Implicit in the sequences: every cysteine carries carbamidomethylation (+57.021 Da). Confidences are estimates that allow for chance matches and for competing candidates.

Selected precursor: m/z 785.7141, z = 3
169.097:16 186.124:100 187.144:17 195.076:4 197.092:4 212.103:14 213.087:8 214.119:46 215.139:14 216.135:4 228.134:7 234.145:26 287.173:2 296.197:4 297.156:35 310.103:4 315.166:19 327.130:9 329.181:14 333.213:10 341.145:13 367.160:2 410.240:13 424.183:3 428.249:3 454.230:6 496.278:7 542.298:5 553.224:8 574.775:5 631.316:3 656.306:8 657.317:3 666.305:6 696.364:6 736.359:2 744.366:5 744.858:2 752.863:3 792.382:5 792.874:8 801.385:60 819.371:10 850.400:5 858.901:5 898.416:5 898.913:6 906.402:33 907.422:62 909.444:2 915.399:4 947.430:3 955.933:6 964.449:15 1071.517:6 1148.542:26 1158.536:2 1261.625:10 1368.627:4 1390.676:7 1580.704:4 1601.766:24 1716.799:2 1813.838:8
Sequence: NVTLNPDPNEIK(gg)SYCYVSK [99%]
Chemical formula: C102H159N27O35S
Calculated monoisotopic mass: 2354.1213 Da
Mass error: -0.3 ppm
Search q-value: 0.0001
Source protein: Isopentenyl-diphosphate Delta-isomerase 1 (Idi1, P58044)
Organism: Mus musculus
Stretches of unproven order: N1-V2, S18-K19
Explained peaks:
169.097 16 unknown
186.124 100 a2
187.144 17 internal TL-CO
195.076 4 unknown
197.092 4 b2-NH3
212.103 14 internal NP
213.087 8 internal PD
214.119 46 b2
215.139 14 internal TL
216.135 4 y2-H2O
228.134 7 internal LN
234.145 26 y2
287.173 2 a3
296.197 4 unknown
297.156 35 b3-H2O
310.103 4 unknown
315.166 19 b3
327.130 9 internal NPD
329.181 14 internal TLN
333.213 10 y3
341.145 13 internal PNE
367.160 2 unknown
410.240 13 b4-H2O
424.183 3 internal NPDP
428.249 3 b4
454.230 6 internal PNEI
496.278 7 y4
542.298 5 b5
553.224 8 internal PDPNE
574.775 5 y8++
631.316 3 y9++
656.306 8 y5
657.317 3 unknown
666.305 6 internal PDPNEI
696.364 6 internal PNEIK(gg)
736.359 2 b7-H2O
744.366 5 unknown
744.858 2 unknown
752.863 3 y11++
792.382 5 y12-H2O++
792.874 8 y12-NH3++
801.385 60 y12++
819.371 10 y6
850.400 5 unknown
858.901 5 y13++
898.416 5 y14-H2O++
898.913 6 y14-NH3++
906.402 33 y7
907.422 62 y14++
909.444 2 unknown
915.399 4 unknown
947.430 3 unknown
955.933 6 y15-NH3++
964.449 15 y15++
1071.517 6 y17++
1148.542 26 y8
1158.536 2 unknown
1261.625 10 y9
1368.627 4 unknown
1390.676 7 y10
1580.704 4 unknown
1601.766 24 y12
1716.799 2 y13
1813.838 8 y14

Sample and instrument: This sample is of Mus musculus origin. Conditions of this sample: material: macrophages; treatment: lipopolysaccharide; extract: K-ε-GG ubiquitin remnant peptide enrichment. Protease used: trypsin. Setup: Q Exactive, HCD.